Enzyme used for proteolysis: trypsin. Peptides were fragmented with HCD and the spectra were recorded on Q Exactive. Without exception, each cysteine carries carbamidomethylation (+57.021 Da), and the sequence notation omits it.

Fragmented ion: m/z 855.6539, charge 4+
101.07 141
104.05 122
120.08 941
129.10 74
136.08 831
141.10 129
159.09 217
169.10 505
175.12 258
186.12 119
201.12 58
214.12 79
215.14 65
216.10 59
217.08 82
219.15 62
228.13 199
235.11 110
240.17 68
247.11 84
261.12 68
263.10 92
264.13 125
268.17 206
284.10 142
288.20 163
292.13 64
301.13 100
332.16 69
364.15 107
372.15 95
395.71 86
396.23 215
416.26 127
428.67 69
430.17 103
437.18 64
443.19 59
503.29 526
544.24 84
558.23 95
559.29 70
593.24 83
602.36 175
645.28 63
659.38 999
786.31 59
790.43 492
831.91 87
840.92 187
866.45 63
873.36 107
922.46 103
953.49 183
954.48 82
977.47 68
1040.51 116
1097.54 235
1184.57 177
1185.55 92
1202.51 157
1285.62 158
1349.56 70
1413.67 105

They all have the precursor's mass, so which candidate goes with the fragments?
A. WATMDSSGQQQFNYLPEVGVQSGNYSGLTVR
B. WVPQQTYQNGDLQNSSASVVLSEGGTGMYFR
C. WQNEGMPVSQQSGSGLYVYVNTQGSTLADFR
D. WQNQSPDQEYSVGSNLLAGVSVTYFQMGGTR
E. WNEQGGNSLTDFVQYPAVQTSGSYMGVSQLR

Answer: E

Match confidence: 99%
Identified fragments: 101.07 -> Imm-Q | 104.05 -> Imm-M | 120.08 -> Imm-F | 136.08 -> Imm-Y | 141.10 -> int PA-28 | 159.09 -> Imm-W | 169.10 -> int PA | 175.12 -> y1 | 201.12 -> int SL | 215.14 -> int LT | 216.10 -> int SQ | 217.08 -> int TD | 228.13 -> int VQ | 235.11 -> int DF-28 | 261.12 -> int YP | 263.10 -> int DF | 264.13 -> int QY-28 | 268.17 -> int PAV | 284.10 -> b2-17 | 288.20 -> y2 | 292.13 -> int QY | 301.13 -> b2 | 332.16 -> int YPA | 364.15 -> int TDF | 372.15 -> int NEQ | 395.71 -> y7(2+) | 396.23 -> int PAVQ | 416.26 -> y3 | 430.17 -> b3 | 503.29 -> y4 | 558.23 -> b4 | 602.36 -> y5 | 659.38 -> y6 | 786.31 -> b7 | 790.43 -> y7 | 831.91 -> y16-18(2+) | 840.92 -> y16(2+) | 873.36 -> b8 | 922.46 -> y17(2+) | 953.49 -> y8 | 977.47 -> y18-18(2+) | 1040.51 -> y9 | 1097.54 -> y10 | 1184.57 -> y11 | 1202.51 -> b11 | 1285.62 -> y12 | 1349.56 -> b12 | 1413.67 -> y13